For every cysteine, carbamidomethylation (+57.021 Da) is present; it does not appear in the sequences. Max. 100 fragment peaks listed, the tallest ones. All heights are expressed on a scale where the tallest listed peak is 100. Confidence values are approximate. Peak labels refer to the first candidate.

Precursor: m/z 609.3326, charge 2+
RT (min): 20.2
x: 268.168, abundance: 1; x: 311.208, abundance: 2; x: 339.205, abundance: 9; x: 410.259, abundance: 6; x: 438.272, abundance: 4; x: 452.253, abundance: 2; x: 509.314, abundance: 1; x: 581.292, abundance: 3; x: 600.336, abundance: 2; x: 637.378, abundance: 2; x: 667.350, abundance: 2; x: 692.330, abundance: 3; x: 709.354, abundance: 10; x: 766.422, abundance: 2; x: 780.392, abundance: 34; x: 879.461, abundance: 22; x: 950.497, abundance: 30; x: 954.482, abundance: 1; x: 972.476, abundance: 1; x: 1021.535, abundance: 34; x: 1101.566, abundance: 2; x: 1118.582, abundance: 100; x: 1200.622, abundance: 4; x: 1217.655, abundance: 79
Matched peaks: none
Leading candidate: not identified
Precursor neutral mass: 1216.651 Da

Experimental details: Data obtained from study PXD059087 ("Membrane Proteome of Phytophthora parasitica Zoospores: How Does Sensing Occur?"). The sample under study is from Phytophthora nicotianae. Experimental condition: material: zoospore flagella membrane fraction; time: zoospore stage; medium: V8 liquid medium, then 2% water agar for 7 days, zoospores released in water; extract: membrane-enriched (Mem-PER), SDS-PAGE gel band in-gel tryptic digest. The protease here was trypsin. The peptides were measured on timsTOF Pro.